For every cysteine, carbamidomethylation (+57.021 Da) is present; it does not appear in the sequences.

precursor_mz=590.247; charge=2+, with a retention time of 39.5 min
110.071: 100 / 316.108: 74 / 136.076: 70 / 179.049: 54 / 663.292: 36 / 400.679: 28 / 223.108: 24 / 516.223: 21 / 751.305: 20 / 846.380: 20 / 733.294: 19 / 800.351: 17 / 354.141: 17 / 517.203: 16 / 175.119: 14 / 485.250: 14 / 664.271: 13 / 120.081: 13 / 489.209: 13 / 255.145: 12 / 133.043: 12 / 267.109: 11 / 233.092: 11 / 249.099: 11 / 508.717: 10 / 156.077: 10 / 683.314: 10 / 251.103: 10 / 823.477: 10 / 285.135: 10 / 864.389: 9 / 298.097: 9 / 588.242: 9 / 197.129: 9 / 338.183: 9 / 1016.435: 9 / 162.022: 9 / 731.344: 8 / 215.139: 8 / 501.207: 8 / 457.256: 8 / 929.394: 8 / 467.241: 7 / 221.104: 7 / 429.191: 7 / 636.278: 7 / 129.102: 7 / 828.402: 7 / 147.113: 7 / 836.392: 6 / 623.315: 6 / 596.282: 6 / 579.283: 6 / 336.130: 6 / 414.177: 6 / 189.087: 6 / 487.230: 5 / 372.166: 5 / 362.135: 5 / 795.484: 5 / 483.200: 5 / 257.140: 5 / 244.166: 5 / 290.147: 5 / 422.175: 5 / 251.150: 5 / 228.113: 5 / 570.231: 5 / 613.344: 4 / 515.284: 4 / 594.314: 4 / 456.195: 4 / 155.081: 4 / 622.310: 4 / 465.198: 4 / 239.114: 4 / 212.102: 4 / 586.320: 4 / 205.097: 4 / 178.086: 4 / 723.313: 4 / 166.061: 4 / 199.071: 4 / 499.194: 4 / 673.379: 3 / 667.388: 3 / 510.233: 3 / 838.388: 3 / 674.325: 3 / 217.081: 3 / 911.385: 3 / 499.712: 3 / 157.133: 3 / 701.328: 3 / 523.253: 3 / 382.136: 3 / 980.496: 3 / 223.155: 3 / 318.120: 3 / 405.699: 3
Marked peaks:
mz,ion
110.07,imm(H)
120.08,imm(F)
133.04,imm(C(cam))
136.08,imm(Y)
179.05,y1
189.09,internal-SE-CO
199.07,internal-SE-H2O
217.08,internal-SE
223.11,a2
223.16,internal-IH-CO
233.09,b2-H2O
239.11,internal-EH-CO
249.10,internal-EH-H2O
251.10,b2
251.15,internal-IH
257.14,internal-HF-CO
267.11,internal-EH
285.14,internal-HF
298.10,y2-H2O
316.11,y2
336.13,internal-SEH-H2O
338.18,internal-SIH
354.14,internal-SEH
362.14,b3-H2O
372.17,internal-HFS
400.68,y6++
414.18,internal-EHF
429.19,y3
456.20,y7-H2O++
465.20,y7++
485.25,internal-HFSI
489.21,a4
499.19,b4-H2O
499.71,y8-H2O++
501.21,internal-SEHF
508.72,y8++
516.22,y4
517.20,b4
636.28,a5
663.29,y5
664.27,b5
723.31,a6
733.29,b6-H2O
751.31,b6
800.35,y6
836.39,a7
846.38,b7-H2O
864.39,b7
911.39,y7-H2O
929.39,y7
1016.44,y8
Suggested sequence: YSEHFSIHC, almost certain, 99%
Elemental formula: C52H70N14O16S | Backbone bonds with an ion: 8 of 8 | Protein's organism: Homo sapiens

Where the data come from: Source organism: Homo sapiens. The data were collected using HCD fragmentation.